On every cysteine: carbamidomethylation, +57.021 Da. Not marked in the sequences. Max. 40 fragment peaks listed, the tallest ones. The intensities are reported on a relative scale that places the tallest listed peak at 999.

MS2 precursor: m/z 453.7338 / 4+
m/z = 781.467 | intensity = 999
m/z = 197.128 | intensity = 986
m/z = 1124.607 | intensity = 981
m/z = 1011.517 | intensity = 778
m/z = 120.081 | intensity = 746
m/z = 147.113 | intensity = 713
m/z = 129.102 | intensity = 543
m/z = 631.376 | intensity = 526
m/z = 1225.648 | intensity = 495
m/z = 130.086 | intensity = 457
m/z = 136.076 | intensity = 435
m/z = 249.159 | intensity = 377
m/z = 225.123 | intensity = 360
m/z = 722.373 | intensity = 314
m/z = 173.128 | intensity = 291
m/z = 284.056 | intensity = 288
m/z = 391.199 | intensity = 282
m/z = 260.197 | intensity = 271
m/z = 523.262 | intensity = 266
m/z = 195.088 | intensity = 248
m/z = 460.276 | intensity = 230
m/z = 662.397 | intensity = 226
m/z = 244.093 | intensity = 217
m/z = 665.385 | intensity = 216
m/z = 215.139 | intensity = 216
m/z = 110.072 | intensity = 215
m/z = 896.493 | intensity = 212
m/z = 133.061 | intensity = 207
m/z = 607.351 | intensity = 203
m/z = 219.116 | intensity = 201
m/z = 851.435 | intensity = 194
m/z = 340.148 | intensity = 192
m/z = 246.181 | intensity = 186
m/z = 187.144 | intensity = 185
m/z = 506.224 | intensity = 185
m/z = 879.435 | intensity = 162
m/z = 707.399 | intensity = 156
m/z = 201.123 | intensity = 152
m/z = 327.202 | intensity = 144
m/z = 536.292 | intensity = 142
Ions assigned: 147.113 -> y1; 246.181 -> y2; 781.467 -> y6; 896.493 -> y7; 1011.517 -> y8; 1124.607 -> y9; 1225.648 -> y10; 129.102 -> y1-H2O; 130.086 -> y1-NH3; 225.123 -> b2-H2O; 340.148 -> b3-H2O; 215.139 -> a2; 244.093 -> DQ internal; 536.292 -> IREH internal; 110.072 -> imm H
Proposed peptide: ELDQTTLDDIREHVK
Match probability: 99%
Theoretical neutral mass: 1810.9061 Da; Precursor error: -0.0 ppm; Explained intensity: 47%; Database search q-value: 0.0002; Source protein: 26S proteasome non-ATPase regulatory subunit 3 (psmd3, Q6NYV1); Stretches of unproven order: E1-T5, I10-H13

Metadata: In terms of species, the sample is from Danio rerio. The sample: material: larval heads. Protease for the digest: trypsin. Source instrument: Q Exactive. Fragment m/z values are singly charged equivalents where a charge could be assigned, and as recorded otherwise.